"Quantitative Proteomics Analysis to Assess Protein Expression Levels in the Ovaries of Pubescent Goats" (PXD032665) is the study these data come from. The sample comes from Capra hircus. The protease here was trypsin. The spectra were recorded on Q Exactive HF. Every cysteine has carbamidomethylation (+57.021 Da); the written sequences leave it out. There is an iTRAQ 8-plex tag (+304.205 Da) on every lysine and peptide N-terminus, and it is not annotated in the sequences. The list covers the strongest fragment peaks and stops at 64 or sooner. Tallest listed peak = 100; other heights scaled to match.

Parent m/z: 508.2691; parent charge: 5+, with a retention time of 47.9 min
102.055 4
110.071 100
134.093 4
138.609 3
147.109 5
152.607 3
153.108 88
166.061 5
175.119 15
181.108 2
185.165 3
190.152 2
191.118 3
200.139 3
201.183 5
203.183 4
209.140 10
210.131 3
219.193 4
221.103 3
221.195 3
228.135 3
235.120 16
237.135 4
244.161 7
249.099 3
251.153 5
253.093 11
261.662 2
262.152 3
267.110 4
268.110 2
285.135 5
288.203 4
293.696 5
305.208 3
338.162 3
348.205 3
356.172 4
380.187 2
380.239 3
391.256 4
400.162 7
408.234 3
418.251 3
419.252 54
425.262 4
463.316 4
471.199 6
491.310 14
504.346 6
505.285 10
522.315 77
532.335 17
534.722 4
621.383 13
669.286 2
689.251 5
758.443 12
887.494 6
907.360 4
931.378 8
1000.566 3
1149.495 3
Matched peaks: y1 +R at 175.119, y2 +L at 288.203, y3 +H at 425.262, y4 +P at 522.315, y4^2 at 261.662, y5 +V at 621.383, y6 +H at 758.443, y8 +LE at 1000.566, b1 +N at 419.252, b2 +L at 532.335, y3-17 at 408.234, y4-17 at 505.285, a1 at 391.256, a2 at 504.346, internal HV-28 at 209.140, internal PH at 235.120, internal HV at 237.135, internal EH-18 at 249.099, internal HL at 251.153, internal HD at 253.093, internal EH at 267.110, internal FH at 285.135, internal PHL at 348.205, internal AFH at 356.172, internal FHD at 400.162, internal AFHD at 471.199, E immonium at 102.055, H immonium at 110.071
Matches:
#1 NLVAFHDFSSDLEHVPHLR - 99%
Intensity explained: 64% | Protein match: Proline and arginine rich end leucine rich repeat protein (PRELP, A0A8C2R371) | Neutral mass: 2536.309 Da | Order taken from the database: V3-D11, L12-E13